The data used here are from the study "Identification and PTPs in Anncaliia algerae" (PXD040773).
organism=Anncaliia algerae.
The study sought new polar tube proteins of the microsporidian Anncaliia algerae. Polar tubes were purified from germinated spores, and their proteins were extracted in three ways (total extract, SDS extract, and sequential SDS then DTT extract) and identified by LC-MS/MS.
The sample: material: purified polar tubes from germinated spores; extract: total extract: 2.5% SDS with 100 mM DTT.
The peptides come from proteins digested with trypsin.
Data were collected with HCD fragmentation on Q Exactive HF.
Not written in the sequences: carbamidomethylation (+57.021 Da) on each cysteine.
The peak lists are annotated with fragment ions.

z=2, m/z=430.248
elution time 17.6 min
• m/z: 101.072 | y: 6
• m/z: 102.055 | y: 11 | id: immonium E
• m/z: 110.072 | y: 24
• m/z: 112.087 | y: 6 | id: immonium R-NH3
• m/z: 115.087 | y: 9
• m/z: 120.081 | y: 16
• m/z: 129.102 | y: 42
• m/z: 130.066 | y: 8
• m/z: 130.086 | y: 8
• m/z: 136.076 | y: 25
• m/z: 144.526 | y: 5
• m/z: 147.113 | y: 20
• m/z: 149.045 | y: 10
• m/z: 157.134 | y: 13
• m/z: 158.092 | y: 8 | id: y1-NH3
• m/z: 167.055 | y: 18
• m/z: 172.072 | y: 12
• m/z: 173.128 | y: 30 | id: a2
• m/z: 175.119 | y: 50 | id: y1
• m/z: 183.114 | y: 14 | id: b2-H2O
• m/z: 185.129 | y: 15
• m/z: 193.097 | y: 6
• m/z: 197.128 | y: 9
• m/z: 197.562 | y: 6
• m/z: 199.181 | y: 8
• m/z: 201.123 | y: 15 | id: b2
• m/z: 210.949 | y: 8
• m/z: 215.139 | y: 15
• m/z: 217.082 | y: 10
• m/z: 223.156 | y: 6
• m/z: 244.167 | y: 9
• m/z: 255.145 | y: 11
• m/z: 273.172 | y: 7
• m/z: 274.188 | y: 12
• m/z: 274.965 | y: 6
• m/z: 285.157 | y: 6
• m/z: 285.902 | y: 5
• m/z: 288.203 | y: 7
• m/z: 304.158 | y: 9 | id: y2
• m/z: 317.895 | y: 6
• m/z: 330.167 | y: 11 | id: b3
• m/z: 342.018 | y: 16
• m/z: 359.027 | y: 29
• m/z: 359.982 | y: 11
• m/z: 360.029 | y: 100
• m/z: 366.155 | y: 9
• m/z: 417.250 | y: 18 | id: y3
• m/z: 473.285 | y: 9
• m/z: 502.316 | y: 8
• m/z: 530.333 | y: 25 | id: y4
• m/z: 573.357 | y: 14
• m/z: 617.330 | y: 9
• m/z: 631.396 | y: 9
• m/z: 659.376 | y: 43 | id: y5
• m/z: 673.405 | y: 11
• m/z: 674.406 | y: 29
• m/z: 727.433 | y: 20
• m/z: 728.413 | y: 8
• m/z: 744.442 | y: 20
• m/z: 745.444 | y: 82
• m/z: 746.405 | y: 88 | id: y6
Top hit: ISEILER (prob. 98%)
Modified residues: none | Elemental formula: C37H66N10O13 | Monoisotopic mass: 858.4811 Da | Cleavages seen: 6 of 6 | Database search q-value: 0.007 | Organism: Anncaliia algerae